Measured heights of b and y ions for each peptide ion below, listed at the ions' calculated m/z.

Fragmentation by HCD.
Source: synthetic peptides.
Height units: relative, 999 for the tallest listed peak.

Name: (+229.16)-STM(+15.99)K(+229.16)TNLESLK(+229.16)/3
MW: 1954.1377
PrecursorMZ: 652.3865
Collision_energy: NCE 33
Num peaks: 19
317.202 300 b1+
376.276 699 y1+
418.250 100 b2+
461.775 150 b4++
489.360 300 y2+
512.299 250 b5++
569.321 500 b6++
576.392 999 y3+
625.863 549 b7++
690.384 699 b8++
695.937 300 y8++
705.434 749 y4+
733.900 250 b9++
769.455 100 y9++
790.442 250 b10++
818.518 300 y5+
819.979 200 y10++
932.561 250 y6+
1033.609 150 y7+

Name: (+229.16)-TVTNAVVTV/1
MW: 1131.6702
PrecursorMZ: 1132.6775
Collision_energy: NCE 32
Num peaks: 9
219.134 10 y2+
331.218 200 b1+
430.286 280 b2+
531.334 210 b3+
645.377 450 b4+
716.414 949 b5+
815.482 999 b6+
914.551 549 b7+
1015.599 160 b8+

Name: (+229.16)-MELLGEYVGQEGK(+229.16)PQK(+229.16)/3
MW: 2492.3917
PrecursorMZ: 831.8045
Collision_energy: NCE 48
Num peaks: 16
361.211 440 b1+
376.276 400 y1+
490.253 999 b2+
504.334 100 y2+
508.337 20 y5++
601.387 490 y3+
603.337 450 b3+
665.398 10 y8++
716.421 180 b4+
773.443 200 b5+
902.485 260 b6+
1015.666 20 y5+
1065.549 60 b7+
1164.617 20 b8+
1221.639 10 b9+
1329.789 10 y8+

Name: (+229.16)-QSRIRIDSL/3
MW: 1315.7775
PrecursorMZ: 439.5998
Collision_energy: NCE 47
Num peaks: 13
132.102 688 y1+
219.134 195 y2+
301.185 999 b3++
357.727 195 b4++
358.229 934 b1+
358.719 26 y6++
435.777 169 b5++
445.261 480 b2+
447.245 52 y4+
492.319 130 b6++
603.346 221 y5+
714.446 169 b4+
716.430 65 y6+

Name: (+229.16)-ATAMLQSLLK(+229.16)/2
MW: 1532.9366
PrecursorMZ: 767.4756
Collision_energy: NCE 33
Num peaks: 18
301.207 490 b1+
376.276 999 y1+
402.255 370 b2+
473.292 490 b3+
489.360 480 y2+
602.444 230 y3+
604.333 669 b4+
689.476 509 y4+
717.417 539 b5+
817.534 440 y5+
845.475 390 b6+
930.619 310 y6+
932.507 250 b7+
1045.591 200 b8+
1061.659 220 y7+
1132.696 170 y8+
1158.675 240 b9+
1233.744 200 y9+

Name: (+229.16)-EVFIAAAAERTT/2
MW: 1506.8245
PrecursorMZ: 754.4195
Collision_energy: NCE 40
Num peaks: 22
120.066 40 y1+
221.113 50 y2+
359.213 999 b1+
360.188 60 y7++
377.214 230 y3+
458.281 539 b2+
506.257 20 y4+
605.350 659 b3+
644.367 150 b10++
648.331 60 y6+
694.890 50 b11++
718.434 420 b4+
719.368 100 y7+
789.471 470 b5+
790.405 200 y8+
860.508 320 b6+
903.489 140 y9+
931.545 190 b7+
1002.582 70 b8+
1050.558 190 y10+
1131.625 70 b9+
1149.626 200 y11+

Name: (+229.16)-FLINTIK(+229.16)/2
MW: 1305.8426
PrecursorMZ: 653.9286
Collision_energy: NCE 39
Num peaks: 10
376.276 729 y1+
377.239 999 b1+
489.360 280 y2+
490.323 729 b2+
590.407 230 y3+
603.407 290 b3+
704.450 320 y4+
717.450 210 b4+
817.534 160 y5+
930.619 90 y6+

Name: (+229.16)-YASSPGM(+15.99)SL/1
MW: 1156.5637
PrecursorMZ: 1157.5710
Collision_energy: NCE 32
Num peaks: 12
219.134 10 y2+
366.169 30 y3+
393.234 350 b1+
423.191 10 y4+
464.271 410 b2+
520.244 250 y5+
551.303 549 b3+
607.276 50 y6+
638.335 999 b4+
792.409 150 b6+
939.444 60 b7+
1026.476 40 b8+

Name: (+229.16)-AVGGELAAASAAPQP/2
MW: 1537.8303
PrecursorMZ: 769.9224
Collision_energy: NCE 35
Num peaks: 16
116.071 94 y1+
244.129 94 y2+
301.207 156 b1+
341.182 999 y3+
400.276 203 b2+
412.219 94 y4+
457.297 94 b3+
514.319 78 b4+
643.361 687 b5+
756.445 749 b6+
827.482 874 b7+
898.520 702 b8+
969.557 515 b9+
1056.589 484 b10+
1127.626 328 b11+
1198.663 500 b12+